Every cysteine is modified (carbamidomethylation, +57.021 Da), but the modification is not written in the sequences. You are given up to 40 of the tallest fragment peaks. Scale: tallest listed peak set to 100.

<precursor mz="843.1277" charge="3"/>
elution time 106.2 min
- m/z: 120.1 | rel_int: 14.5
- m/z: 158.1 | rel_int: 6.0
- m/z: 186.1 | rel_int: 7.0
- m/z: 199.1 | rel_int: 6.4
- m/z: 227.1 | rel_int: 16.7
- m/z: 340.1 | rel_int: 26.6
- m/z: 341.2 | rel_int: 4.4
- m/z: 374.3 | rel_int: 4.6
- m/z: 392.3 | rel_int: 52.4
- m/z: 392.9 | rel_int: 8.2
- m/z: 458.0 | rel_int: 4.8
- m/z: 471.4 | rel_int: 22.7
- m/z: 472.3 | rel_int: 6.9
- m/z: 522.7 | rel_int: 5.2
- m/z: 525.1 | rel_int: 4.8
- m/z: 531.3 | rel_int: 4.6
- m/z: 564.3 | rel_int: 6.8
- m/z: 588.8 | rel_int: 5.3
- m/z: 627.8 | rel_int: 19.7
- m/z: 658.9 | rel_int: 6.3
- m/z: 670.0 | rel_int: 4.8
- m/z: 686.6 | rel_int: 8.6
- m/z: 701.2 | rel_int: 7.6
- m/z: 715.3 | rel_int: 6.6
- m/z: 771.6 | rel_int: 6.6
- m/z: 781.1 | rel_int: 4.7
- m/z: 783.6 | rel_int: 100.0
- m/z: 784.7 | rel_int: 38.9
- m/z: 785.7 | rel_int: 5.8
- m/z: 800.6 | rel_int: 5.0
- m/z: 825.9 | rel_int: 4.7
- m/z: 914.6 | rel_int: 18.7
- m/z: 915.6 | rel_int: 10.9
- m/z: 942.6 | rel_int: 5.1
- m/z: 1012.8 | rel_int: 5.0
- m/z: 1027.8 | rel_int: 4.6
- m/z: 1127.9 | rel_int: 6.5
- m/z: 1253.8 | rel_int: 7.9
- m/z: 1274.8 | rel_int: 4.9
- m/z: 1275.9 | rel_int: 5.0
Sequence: NAPEKLFVLDFPELMPPTLISR
Assignment confidence: probable, 90%
Next best: -
Elemental formula: C118H187N27O32S
Calculated mass: 2526.3556 Da
Error: +2.2 ppm
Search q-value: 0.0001
Source protein: Glutathione synthetase (gshB, A0AAX3WL19)
Protein positions: 121-142
Species: Methylorubrum extorquens
Precursor neutral mass: 2526.361 Da
Residues the ladder does not order: N1-A2, P3-F7, V8-L9, P12-E13, P16-R22
Assigned peaks:
783.6  y7
392.3  y7++
784.7  y7 13C
471.4  y4-NH3
627.8  y11++
914.6  y8
120.1  F immonium
915.6  y8 13C
686.6  y6 or b12++
1253.8  y11
701.2  y12++
186.1  b2
472.3  y4-NH3 13C
1127.9  b10
800.6  b7
1012.8  b9
1274.8  b11
458.0  y8++
1027.8  y9

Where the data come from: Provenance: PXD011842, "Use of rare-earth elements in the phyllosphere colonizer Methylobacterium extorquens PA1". Sample source (organism): Methylorubrum extorquens PA1. Conditions of this sample: strain: PA1; material: bacterial cells. Digestion of the proteins employed trypsin. Note that the data were acquired on Orbitrap Fusion with HCD fragmentation. The fragment scans are low resolution (about ±0.5 m/z).